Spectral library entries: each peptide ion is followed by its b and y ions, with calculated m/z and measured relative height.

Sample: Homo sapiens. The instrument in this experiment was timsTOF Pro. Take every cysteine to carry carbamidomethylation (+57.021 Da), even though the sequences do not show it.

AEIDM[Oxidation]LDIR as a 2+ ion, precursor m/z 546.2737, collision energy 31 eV
288.203 33 "y_2"
403.230 30 "y_3"
429.198 27 "b_4"
516.314 66 "y_4"
663.349 75 "y_5"
778.376 100 "y_6"
891.460 55 "y_7"
1020.503 23 "y_8"

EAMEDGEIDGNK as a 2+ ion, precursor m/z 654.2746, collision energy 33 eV
201.087 9 "b_2"
318.177 24 "y_3"
332.127 17 "b_3"
433.204 23 "y_4"
461.170 14 "b_4"
546.288 43 "y_5"
576.197 13 "b_5"
633.218 23 "b_6"
675.331 2 "y_6"
732.352 82 "y_7"
762.261 14 "b_7"
847.379 100 "y_8"
976.422 67 "y_9"
1107.462 30 "y_10"
1161.436 10 "b_11"
1178.499 13 "y_11"

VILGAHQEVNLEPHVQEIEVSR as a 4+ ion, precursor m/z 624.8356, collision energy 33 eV
490.262 30 "y_4"
548.791 25 "y_9^2"
597.317 100 "y_10^2"
603.346 30 "y_5"
652.354 34 "b_12^2"
661.839 34 "y_11^2"
732.389 28 "y_6"
775.402 19 "y_13^2"
824.936 47 "y_14^2"
848.462 23 "b_8"
860.447 61 "y_7"
889.458 22 "y_15^2"
953.487 16 "y_16^2"
959.516 38 "y_8"
1022.016 20 "y_17^2"
1096.575 24 "y_9"
1193.627 14 "y_10"
1322.670 14 "y_11"

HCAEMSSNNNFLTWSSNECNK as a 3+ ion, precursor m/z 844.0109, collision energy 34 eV
298.097 42 "b_2"
376.156 11 "y_6^2"
421.186 36 "y_3"
498.177 21 "b_4"
512.711 43 "y_8^2"
550.229 41 "y_4"
563.235 42 "y_9^2"
573.209 100 "b_10^2"
629.217 78 "b_5"
646.743 63 "b_11^2"
664.272 44 "y_5"
693.311 75 "y_11^2"
703.285 67 "b_12^2"
716.249 14 "b_6"
751.304 73 "y_6"
753.809 56 "b_13^2"
838.336 58 "y_7"
917.324 42 "b_8"
1024.415 40 "y_8"
1031.367 40 "b_9"
1055.423 23 "b_18^2"
1125.463 45 "y_9"
1145.410 51 "b_10"
1238.547 40 "y_10"
1292.478 15 "b_11"
1405.562 63 "b_12"
1506.610 31 "b_13"

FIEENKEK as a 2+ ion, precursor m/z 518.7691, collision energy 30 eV
390.202 34 "b_3"
404.250 62 "y_3"
518.293 100 "y_4"
519.245 52 "b_4"
647.336 42 "y_5"
776.378 76 "y_6"
889.463 30 "y_7"
890.425 10 "b_7"

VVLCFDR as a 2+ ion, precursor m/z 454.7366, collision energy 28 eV
437.214 39 "y_3"
597.245 58 "y_4"
619.327 81 "b_5"
710.329 100 "y_5"
734.354 92 "b_6"
809.397 83 "y_6"

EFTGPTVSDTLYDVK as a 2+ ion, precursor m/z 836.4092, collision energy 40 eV
378.166 35 "b_3"
435.187 68 "b_4"
524.271 50 "y_4"
532.240 13 "b_5"
633.288 100 "b_6"
637.356 77 "y_5"
732.356 41 "b_7"
738.403 34 "y_6"
853.430 7 "y_7"
940.462 88 "y_8"
1039.531 50 "y_9"
1140.578 28 "y_10"
1148.547 53 "b_11"
1237.631 41 "y_11"
1294.652 67 "y_12"

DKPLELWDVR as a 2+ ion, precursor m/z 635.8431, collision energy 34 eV
389.214 89 "y_3"
688.378 61 "y_5"
817.420 93 "y_6"
882.472 75 "b_7"
930.504 94 "y_7"
997.499 60 "b_8"
1027.557 100 "y_8"

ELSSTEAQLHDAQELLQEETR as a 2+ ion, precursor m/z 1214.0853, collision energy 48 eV
276.167 97 "y_2"
534.252 58 "y_4"
775.394 35 "y_6"
888.479 100 "y_7"
959.468 46 "b_9"
1145.580 63 "y_9"
1211.554 46 "b_11"
1216.617 34 "y_10"

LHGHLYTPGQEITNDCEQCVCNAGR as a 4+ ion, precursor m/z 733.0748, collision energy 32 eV
303.178 43 "y_3"
338.663 34 "y_6^2"
411.716 47 "b_7^2"
417.220 58 "y_4"
445.231 40 "b_4"
482.708 36 "y_8^2"
552.783 43 "b_10^2"
558.315 42 "b_5"
577.251 100 "y_5"
617.304 72 "b_11^2"
673.846 37 "b_12^2"
676.320 59 "y_6"
684.758 34 "y_11^2"
721.378 42 "b_6"
724.370 33 "b_13^2"
781.392 22 "b_14^2"
792.303 22 "y_13^2"
822.426 74 "b_7"
836.350 100 "y_7"
838.905 36 "b_15^2"
918.920 32 "b_16^2"
964.409 27 "y_8"
983.442 43 "b_17^2"
1047.471 39 "b_18^2"
1093.451 17 "y_9"
1104.558 10 "b_10"
1104.957 36 "y_19^2"
1127.486 27 "b_19^2"
1177.020 36 "b_20^2"
1233.601 12 "b_11"
1253.482 4 "y_10"
1346.685 15 "b_12"